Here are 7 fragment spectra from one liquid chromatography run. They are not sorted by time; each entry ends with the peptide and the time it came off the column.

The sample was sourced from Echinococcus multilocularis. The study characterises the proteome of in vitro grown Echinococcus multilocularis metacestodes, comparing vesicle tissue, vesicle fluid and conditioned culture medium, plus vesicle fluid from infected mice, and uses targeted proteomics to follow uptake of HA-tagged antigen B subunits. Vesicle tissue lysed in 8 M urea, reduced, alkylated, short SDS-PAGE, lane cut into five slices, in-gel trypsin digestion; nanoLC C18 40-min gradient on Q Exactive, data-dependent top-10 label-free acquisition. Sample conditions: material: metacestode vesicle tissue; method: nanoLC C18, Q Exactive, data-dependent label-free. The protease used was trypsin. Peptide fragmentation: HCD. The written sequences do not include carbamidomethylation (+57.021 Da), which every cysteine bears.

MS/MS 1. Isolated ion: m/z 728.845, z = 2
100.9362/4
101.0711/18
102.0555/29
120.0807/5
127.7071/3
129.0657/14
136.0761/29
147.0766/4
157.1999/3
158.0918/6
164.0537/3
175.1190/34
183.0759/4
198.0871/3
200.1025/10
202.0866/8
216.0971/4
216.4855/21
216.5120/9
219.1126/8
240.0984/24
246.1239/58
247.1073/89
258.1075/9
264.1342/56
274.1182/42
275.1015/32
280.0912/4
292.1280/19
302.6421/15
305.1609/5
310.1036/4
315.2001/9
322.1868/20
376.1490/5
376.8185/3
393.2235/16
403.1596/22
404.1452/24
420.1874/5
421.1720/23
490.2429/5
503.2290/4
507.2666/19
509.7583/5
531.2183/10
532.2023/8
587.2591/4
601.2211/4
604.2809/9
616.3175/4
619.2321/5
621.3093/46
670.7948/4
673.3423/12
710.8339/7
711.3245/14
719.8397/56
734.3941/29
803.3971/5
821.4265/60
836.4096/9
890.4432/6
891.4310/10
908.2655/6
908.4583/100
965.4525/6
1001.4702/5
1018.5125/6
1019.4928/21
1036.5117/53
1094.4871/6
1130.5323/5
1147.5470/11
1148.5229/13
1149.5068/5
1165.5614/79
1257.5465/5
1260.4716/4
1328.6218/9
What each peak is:
175.1190,y1 +R
322.1868,y2 +F
393.2235,y3 +A
507.2666,y4 +N
621.3093,y5 +N
734.3941,y6 +L
821.4265,y7 +S
908.4583,y8 +S
1036.5117,y9 +Q
1165.5614,y10 +E
1328.6218,y11 +Y
292.1280,b2 +QY
421.1720,b3 +E
158.0918,y1-NH3
305.1609,y2-NH3
490.2429,y4-NH3
604.2809,y5-NH3
890.4432,y8-H2O
891.4310,y8-NH3
1018.5125,y9-H2O
1019.4928,y9-NH3
509.7583,y9-H2O^2+
1147.5470,y10-H2O
1148.5229,y10-NH3
274.1182,b2-H2O
275.1015,b2-NH3
403.1596,b3-H2O
404.1452,b3-NH3
531.2183,b4-H2O
532.2023,b4-NH3
619.2321,b5-NH3
101.0711,a1
264.1342,a2
719.8397,parent-H2O^2+
198.0871,int QS-H2O
216.0971,int QS
219.1126,int AF
240.0984,int EQ-H2O
258.1075,int EQ
102.0555,imm. E
120.0807,imm. F
136.0761,imm. Y
Candidate: QYEQSSLNNAFR
Certainty: firm
Retention time: 25.0 min

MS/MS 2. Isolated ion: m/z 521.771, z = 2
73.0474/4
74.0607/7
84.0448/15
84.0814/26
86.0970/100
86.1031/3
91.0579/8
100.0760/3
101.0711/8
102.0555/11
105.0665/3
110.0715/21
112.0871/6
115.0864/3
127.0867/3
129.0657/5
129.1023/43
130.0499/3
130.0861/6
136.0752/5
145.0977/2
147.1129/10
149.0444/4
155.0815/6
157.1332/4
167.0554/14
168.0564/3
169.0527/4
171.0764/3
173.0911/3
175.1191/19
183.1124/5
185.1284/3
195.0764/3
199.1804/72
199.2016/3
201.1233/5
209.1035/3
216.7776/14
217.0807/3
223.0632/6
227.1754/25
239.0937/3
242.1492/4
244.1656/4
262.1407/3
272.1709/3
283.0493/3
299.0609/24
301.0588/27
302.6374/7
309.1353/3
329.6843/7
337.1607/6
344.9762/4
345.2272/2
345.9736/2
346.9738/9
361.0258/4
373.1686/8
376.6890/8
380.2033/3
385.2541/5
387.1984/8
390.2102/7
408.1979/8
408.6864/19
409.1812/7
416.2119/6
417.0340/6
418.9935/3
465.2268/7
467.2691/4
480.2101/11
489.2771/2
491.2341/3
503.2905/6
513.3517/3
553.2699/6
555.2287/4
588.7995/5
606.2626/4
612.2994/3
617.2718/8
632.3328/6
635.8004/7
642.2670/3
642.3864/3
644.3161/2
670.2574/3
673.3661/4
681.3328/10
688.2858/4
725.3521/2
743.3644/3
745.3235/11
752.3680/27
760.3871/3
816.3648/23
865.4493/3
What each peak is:
147.1129,y1 +K
262.1407,y2 +D
409.1812,y3 +M(+15.99)
480.2101,y4 +A
617.2718,y5 +H
309.1353,y5^2+
745.3235,y7 +GA
373.1686,y7^2+
816.3648,y8 +A
408.6864,y8^2+
465.2268,y9^2+ +L
227.1754,b2 +LL
129.1023,y1-H2O
130.0861,y1-NH3
416.2119,y4-CH4SO
553.2699,y5-CH4SO
681.3328,y7-CH4SO
752.3680,y8-CH4SO
376.6890,y8-CH4SO^2+
865.4493,y9-CH4SO
199.1804,a2
242.1492,int LAG
337.1607,int AGAH
84.0814,imm. K-NH3
86.0970,imm. L/I
110.0715,imm. H
Candidate: LLAGAHAM(+15.99)DK
Certainty: firm
Retention time: 14.2 min

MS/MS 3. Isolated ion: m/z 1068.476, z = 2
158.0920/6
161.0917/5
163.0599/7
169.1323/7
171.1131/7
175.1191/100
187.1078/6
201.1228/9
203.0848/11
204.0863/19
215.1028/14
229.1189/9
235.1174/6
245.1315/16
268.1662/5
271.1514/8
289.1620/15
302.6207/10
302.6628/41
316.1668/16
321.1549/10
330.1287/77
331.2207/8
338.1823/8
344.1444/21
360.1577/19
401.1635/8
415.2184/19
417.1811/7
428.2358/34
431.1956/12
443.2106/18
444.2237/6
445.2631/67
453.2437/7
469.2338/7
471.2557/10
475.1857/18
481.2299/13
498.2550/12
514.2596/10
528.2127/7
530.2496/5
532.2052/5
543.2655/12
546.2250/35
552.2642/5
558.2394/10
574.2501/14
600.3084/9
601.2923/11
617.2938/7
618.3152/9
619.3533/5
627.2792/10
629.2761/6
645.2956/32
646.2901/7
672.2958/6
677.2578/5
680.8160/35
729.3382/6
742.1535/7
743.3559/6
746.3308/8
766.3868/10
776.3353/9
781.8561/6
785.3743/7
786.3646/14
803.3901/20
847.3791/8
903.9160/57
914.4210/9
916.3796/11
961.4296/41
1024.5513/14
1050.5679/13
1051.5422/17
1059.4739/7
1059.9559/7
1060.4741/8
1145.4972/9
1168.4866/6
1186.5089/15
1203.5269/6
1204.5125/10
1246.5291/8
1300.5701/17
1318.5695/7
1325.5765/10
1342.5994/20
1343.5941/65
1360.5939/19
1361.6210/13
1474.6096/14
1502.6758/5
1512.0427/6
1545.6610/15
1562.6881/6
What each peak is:
175.1191,y1 +R
331.2207,y2 +R
445.2631,y3 +N
803.3901,y6 +GWD
680.8160,y11^2+
746.3308,y12^2+ +M
1562.6881,y13 +A
781.8561,y13^2+
847.3791,y14^2+ +M
903.9160,y15^2+ +L
961.4296,y16^2+ +D
215.1028,b2 +VD
330.1287,b3 +D
443.2106,b4 +L
574.2501,b5 +M
645.2956,b6 +A
776.3353,b7 +M
1204.5125,b11
158.0920,y1-NH3
428.2358,y3-NH3
543.2655,y4-NH3
729.3382,y5-NH3
785.3743,y6-H2O
786.3646,y6-NH3
914.4210,y7-H2O
1145.4972,y9-NH3
1246.5291,y10-NH3
1342.5994,y11-H2O
1343.5941,y11-NH3
672.2958,y11-NH3^2+
1545.6610,y13-NH3
627.2792,b6-H2O
1186.5089,b11-H2O
187.1078,a2
415.2184,a4
617.2938,a6
1059.4739,parent-H2O^2+
1059.9559,parent-NH3^2+
201.1228,int DL-CO
203.0848,int MA
229.1189,int DL
245.1315,int LM
271.1514,int NR
316.1668,int LMA
344.1444,int DDL
360.1577,int DLM
431.1956,int DLMA
475.1857,int DDLM
558.2394,int PTTEE
Candidate: VDDLMAMPTTEEGWDNRR
Certainty: firm
Retention time: 32.8 min

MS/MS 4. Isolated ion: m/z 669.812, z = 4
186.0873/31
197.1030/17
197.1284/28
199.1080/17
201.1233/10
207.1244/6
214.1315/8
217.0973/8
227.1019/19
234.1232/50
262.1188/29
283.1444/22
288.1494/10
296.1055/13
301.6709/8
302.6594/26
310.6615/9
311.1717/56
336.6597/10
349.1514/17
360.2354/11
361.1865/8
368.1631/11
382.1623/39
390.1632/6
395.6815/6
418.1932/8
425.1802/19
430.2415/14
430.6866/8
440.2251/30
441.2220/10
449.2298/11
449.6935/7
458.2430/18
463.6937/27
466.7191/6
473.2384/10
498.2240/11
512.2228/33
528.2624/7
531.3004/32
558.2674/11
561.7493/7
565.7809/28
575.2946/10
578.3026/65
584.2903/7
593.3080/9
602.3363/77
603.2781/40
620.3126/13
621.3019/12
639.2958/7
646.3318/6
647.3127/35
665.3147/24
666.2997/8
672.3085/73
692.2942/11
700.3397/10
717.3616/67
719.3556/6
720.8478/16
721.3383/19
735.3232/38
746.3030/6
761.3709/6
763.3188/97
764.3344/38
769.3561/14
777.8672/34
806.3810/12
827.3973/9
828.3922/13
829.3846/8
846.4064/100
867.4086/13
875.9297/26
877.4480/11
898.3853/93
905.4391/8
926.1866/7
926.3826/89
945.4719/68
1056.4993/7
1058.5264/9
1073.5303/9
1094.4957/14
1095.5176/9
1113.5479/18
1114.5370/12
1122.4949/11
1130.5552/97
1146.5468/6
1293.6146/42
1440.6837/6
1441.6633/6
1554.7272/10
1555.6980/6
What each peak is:
360.2354,y3 +GKR
531.3004,y5 +GN
602.3363,y6 +A
301.6709,y6^2+
717.3616,y7 +D
846.4064,y8 +E
945.4719,y9 +V
473.2384,y9^2+
1073.5303,y10 +Q
1130.5552,y11 +G
565.7809,y11^2+
1293.6146,y12 +Y
647.3127,y12^2+
1440.6837,y13 +F
720.8478,y13^2+
1554.7272,y14 +N
777.8672,y14^2+
827.3973,y15^2+ +V
875.9297,y16^2+ +P
584.2903,y16^3+
214.1315,b2 +GR
440.2251,b4 +PE
763.3188,b6 +YC
382.1623,b6^2+
926.3826,b7 +Y
463.6937,b7^2+
512.2228,b8^2+ +P
1122.4949,b9 +V
561.7493,b9^2+
700.3397,y7-NH3
828.3922,y8-H2O
829.3846,y8-NH3
1056.4993,y10-NH3
528.2624,y10-H2O^2+
769.3561,y14-NH3^2+
867.4086,y16-NH3^2+
197.1030,b2-NH3
735.3232,a6
898.3853,a7
665.3147,parent-H2O^4+
186.0873,int GQ
197.1284,int PV
199.1080,int PE-CO
227.1019,int PE
234.1232,int NF-CO
262.1188,int NF
311.1717,int PVN
349.1514,int YGQ
361.1865,int VNF
368.1631,int FYG
390.1632,int PEY
425.1802,int NFY
458.2430,int PVNF
621.3019,int PVNFY
Candidate: GRPEYCYPVNFYGQVEDAGNGKR
Certainty: firm
Retention time: 30.7 min

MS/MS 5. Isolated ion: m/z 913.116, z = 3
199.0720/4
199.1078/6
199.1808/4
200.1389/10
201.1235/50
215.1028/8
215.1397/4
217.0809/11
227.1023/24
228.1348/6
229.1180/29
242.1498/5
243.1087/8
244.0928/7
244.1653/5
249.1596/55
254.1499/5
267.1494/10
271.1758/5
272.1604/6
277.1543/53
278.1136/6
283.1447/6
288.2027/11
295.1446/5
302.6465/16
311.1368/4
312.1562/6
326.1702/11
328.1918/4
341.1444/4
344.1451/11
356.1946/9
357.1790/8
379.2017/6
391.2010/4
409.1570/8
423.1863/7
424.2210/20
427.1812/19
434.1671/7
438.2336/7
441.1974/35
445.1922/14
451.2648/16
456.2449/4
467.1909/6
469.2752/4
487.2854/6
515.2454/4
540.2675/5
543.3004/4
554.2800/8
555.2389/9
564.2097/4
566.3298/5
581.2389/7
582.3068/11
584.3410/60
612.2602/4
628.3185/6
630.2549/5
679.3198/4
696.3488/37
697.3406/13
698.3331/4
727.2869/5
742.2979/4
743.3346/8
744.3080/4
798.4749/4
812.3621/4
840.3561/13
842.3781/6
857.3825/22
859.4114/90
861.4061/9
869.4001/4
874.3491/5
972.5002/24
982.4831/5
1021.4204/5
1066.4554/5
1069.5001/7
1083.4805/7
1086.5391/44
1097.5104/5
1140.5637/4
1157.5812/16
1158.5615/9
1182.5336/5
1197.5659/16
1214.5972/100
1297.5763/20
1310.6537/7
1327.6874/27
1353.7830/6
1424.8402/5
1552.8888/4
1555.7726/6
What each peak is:
288.2027,y2 +LR
451.2648,y3 +Y
582.3068,y4 +M
696.3488,y5 +N
859.4114,y6 +Y
972.5002,y7 +L
1086.5391,y8 +N
1157.5812,y9 +A
1214.5972,y10 +G
1327.6874,y11 +L
1555.7726,y13 +DI
277.1543,b2 +IY
424.2210,b3 +F
628.3185,b5 +FG
743.3346,b6 +D
857.3825,b7 +N
1083.4805,b9 +PE
1182.5336,b10 +V
1297.5763,b11 +D
271.1758,y2-NH3
283.1447,y4-NH3^2+
679.3198,y5-NH3
842.3781,y6-NH3
1069.5001,y8-NH3
1140.5637,y9-NH3
1197.5659,y10-NH3
1310.6537,y11-NH3
840.3561,b7-NH3
1066.4554,b9-NH3
249.1596,a2
199.1078,int PE-CO
200.1389,int NL-CO
215.1028,int VD
227.1023,int PE
228.1348,int NL
242.1498,int LGA
243.1087,int GAN
267.1494,int FF-CO
278.1136,int YN
295.1446,int FF
311.1368,int YF
326.1702,int PEV
341.1444,int NPE
356.1946,int LGAN
409.1570,int YNM
434.1671,int FGDN
441.1974,int PEVD
467.1909,int FFGD
554.2800,int PEVDI
Candidate: IYFFGDNPEVDILGANLYNMYLR
Certainty: firm
Probable second peptide in the scan: DLDTISAIDQIQASLLEITLPPDKK, charge 3, m/z 913.17; its peaks: b2 229.1180, b3 344.1451, b4 445.1922, y4 487.2854, y5 584.3410, y7 798.4749, y13 1424.8402, y14 1552.8888
Retention time: 51.5 min

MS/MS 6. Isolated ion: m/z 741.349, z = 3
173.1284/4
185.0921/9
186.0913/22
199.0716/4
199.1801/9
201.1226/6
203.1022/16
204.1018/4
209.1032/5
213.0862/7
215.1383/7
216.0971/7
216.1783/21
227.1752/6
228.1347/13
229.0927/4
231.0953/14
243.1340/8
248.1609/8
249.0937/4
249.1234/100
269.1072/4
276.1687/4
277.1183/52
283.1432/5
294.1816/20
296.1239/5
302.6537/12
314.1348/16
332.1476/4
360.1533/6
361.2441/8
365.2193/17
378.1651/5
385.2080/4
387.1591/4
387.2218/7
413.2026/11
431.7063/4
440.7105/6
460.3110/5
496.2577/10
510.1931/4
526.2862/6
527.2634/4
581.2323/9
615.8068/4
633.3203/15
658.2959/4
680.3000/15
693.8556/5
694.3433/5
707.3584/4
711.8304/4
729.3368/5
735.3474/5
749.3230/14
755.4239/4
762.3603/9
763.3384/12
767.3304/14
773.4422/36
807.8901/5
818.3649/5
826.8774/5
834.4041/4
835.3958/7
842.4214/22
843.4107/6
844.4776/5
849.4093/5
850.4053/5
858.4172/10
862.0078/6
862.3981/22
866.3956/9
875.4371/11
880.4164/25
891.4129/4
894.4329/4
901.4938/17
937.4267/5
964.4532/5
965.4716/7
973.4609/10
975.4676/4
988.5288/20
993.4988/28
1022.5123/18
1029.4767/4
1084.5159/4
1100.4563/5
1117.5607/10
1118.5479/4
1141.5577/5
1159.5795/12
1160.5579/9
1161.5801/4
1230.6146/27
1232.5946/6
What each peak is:
294.1816,y2 +FK
365.2193,y3 +A
496.2577,y4 +M
633.3203,y5 +H
762.3603,y6 +E
875.4371,y7 +L
1022.5123,y8 +F
1159.5795,y9 +H
1230.6146,y10 +A
615.8068,y10^2+
693.8556,y12^2+ +GV
807.8901,y14^2+ +NN
858.4172,y15^2+ +T
973.4609,y17^2+ +TE
277.1183,b2 +FE
378.1651,b3 +T
276.1687,y2-H2O
1141.5577,y9-H2O
849.4093,y15-H2O^2+
964.4532,y17-H2O^2+
360.1533,b3-H2O
1029.4767,b18-H2O^2+
249.1234,a2
735.3474,parent-H2O^3+
228.1347,int GVA
314.1348,int TET-H2O
332.1476,int TET
387.1591,int TNNG
527.2634,int HFLE
Candidate: FETETNNGVAHFLEHMAFK
Certainty: firm
Retention time: 39.6 min

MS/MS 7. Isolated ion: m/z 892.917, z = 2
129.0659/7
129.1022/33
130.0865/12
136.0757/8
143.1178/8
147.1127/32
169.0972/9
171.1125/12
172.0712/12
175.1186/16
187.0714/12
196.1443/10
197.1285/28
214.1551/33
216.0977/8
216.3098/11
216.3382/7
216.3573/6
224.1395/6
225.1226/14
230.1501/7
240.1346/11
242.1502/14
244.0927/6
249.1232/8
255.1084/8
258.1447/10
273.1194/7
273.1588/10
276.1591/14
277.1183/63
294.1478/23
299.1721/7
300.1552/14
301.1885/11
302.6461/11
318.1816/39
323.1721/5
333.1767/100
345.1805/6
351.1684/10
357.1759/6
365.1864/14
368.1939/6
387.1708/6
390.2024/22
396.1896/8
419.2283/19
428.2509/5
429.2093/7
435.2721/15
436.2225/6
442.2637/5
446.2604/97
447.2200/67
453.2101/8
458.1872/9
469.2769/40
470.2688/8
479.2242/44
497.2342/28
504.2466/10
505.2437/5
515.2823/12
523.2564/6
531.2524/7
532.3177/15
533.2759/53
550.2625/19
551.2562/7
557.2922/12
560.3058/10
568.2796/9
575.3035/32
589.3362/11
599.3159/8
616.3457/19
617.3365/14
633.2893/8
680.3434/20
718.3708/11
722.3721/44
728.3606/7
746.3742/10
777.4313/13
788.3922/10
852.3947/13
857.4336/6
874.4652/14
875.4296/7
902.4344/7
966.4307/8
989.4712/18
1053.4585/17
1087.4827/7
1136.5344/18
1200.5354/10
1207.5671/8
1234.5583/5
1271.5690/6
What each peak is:
147.1127,y1 +K
294.1478,y2 +M(+15.99)
365.1864,y3 +A
436.2225,y4 +A
533.2759,y5 +P
680.3434,y6 +F
852.3947,y8 +GD
966.4307,y9 +N
1053.4585,y10 +S
1200.5354,y11 +F
1271.5690,y12 +A
242.1502,b2 +QL
299.1721,b3 +G
129.1022,y1-H2O
130.0865,y1-NH3
230.1501,y2-CH4SO
277.1183,y2-NH3
301.1885,y3-CH4SO
469.2769,y5-CH4SO
616.3457,y6-CH4SO
788.3922,y8-CH4SO
902.4344,y9-CH4SO
989.4712,y10-CH4SO
1136.5344,y11-CH4SO
1207.5671,y12-CH4SO
224.1395,b2-H2O
225.1226,b2-NH3
396.1896,b4-NH3
497.2342,b5-NH3
1087.4827,b11-H2O
1234.5583,b12-H2O
214.1551,a2
240.1346,int PAA
255.1084,int GNT-H2O
273.1194,int GNT
387.1708,int PAAM(+15.99)
Candidate: QLGNTAFSNGDFPAAM(+15.99)K
Certainty: firm
Retention time: 29.4 min